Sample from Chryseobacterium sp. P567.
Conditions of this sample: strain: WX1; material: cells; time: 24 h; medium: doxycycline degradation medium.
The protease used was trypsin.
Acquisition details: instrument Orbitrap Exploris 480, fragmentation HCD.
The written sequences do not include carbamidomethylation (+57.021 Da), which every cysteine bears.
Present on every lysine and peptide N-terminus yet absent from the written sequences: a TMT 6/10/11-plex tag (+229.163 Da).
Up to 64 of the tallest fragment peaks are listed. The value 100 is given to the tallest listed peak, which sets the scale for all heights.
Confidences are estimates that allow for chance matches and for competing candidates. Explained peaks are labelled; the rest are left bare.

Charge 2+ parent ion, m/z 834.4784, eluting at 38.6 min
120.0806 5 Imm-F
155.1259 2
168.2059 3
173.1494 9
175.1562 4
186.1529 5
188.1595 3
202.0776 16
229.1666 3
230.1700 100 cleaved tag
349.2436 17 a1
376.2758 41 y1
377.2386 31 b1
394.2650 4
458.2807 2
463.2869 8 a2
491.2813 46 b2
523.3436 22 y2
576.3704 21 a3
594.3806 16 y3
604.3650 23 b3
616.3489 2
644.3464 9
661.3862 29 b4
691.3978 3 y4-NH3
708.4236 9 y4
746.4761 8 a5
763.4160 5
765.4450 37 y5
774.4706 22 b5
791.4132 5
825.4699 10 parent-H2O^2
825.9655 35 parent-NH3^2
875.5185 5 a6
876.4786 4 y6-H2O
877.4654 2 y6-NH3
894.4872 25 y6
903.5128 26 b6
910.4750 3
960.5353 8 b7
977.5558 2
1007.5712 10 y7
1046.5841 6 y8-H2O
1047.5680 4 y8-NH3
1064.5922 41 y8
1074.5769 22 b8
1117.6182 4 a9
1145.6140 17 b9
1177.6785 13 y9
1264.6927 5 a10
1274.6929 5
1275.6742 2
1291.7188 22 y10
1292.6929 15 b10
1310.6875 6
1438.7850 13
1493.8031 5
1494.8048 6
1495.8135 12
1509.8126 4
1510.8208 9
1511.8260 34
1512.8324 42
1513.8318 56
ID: FNLGLEGNAFK 0.99
Molecular formula: C72[13C]8H124N16[15N]2O20
Calculated monoisotopic mass: 1666.9448 Da
Error: -1.6 ppm
Cleavages seen: 10 of 10
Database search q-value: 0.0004
Observed mass: 1666.942 Da
Termini: one end was not made by the enzyme
Order not fixed by the main ion series: none